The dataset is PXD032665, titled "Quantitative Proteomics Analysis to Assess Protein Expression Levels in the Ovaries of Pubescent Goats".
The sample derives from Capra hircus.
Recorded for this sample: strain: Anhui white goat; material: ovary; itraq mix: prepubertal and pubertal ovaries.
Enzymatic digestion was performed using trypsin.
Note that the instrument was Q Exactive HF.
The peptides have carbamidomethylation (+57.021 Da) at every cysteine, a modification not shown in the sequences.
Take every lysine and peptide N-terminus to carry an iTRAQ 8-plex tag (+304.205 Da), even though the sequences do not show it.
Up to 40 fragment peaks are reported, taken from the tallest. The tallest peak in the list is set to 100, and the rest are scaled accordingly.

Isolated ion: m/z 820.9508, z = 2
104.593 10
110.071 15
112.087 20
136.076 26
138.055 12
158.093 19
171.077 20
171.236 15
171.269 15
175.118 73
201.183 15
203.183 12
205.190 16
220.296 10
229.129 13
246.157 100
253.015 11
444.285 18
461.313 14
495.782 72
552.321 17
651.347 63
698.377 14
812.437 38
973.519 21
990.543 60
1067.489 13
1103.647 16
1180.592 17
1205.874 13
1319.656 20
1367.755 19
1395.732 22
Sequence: RLTAEDLYEAR - 0.98
Modified residues: only the fixed ones
Backbone bonds with an ion: 6 of 10
Measured neutral mass: 1639.887 Da
Order taken from the database: T3-D6, Y8-E9
Annotated peaks:
- 112.087: Imm-R-NH3
- 136.076: Imm-Y
- 158.093: y1-NH3
- 175.118: y1
- 229.129: y2-NH3
- 246.157: y2
- 461.313: b1
- 495.782: b6 2+
- 552.321: b7 2+
- 651.347: y5
- 698.377: b9 2+
- 812.437: precursor-NH3 2+
- 973.519: b6-NH3
- 990.543: b6
- 1067.489: y9
- 1103.647: b7
- 1180.592: y10
- 1367.755: a9
- 1395.732: b9